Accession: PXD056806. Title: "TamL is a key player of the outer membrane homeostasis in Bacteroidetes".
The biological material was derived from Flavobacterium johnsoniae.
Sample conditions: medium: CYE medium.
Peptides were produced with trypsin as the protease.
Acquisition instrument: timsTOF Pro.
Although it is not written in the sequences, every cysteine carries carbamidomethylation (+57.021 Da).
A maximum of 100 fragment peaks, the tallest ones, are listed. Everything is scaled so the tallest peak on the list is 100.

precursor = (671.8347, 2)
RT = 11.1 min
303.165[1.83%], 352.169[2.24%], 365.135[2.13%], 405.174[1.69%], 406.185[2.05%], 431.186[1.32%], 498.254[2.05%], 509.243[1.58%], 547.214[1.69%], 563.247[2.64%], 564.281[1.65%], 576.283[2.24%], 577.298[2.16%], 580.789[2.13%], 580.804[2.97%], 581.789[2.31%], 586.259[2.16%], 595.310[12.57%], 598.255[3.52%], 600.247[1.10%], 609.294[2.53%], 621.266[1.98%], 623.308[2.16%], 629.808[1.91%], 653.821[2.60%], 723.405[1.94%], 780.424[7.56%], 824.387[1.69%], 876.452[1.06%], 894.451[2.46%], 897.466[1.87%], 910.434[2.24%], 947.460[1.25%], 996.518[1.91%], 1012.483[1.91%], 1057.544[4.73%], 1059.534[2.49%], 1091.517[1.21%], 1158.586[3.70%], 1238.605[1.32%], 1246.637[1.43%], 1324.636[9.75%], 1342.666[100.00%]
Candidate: PSTYNGKPTYSK
Probability: 99%
Chemical formula: C60H91N15O20
Error: -1.2 ppm
Intensity explained: 69%
Protein match: Protein involved in gliding motility RemB (SAMN05444388_101257, A0A1M5G520)
Protein's organism: Flavobacterium johnsoniae
Ions assigned: 431.186: b4-H2O, 498.254: y4, 563.247: b5, 577.298: y5-H2O, 595.310: y5, 623.308: y11^2+, 723.405: y6, 780.424: y7, 876.452: y8-H2O, 894.451: y8, 1057.544: y9, 1091.517: b10-H2O, 1158.586: y10, 1342.666: prec